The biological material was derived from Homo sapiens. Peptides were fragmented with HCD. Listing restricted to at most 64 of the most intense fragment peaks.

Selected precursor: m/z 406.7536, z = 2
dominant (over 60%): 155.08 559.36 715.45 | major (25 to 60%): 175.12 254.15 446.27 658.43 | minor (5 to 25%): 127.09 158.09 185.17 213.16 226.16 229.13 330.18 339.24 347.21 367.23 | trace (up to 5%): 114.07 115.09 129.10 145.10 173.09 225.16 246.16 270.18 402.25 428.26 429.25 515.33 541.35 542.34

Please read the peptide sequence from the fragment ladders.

For the precursor at m/z 406.7536 in charge state 2+, the neutral mass is 811.493 Da.

y series, reading in from the C-terminus, initial value water plus a proton (19.018):
y1 175.12: +156.10 = R
y2 246.16: +71.04 = A
y3 347.21: +101.05 = T
y4 446.27: +99.06 = V
y5 559.36: +113.09 = L/I
y6 658.43: +99.07 = V
y7 715.45: +57.02 = G
Last y ion to MH+: 97.05 = P

b ladder as read from the N-terminus, with a proton (1.007) as the base:
b2 155.08: +154.07 = possibly G + P
b3 254.15: +99.07 = V
b4 367.23: +113.08 = L/I

The spectrum is assigned to PGVLVTAR, calculated mass 811.492 Da. Telling L from I takes more than these masses.

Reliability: 0.99
Ion assignments: a2 (127.09) | internal TA-CO (145.10) | b2 (155.08) | y1-NH3 (158.09) | internal TA (173.09) | y1 (175.12) | internal VL-CO (185.17) | internal VL (213.16) | a3 (226.16) | y2-NH3 (229.13) | y2 (246.16) | b3 (254.15) | internal GVL (270.18) | y3-NH3 (330.18) | a4 (339.24) | y3 (347.21) | b4 (367.23) | y4-H2O (428.26) | y4-NH3 (429.25) | y4 (446.27) | y5-H2O (541.35) | y5-NH3 (542.34) | y5 (559.36) | y6 (658.43) | y7 (715.45)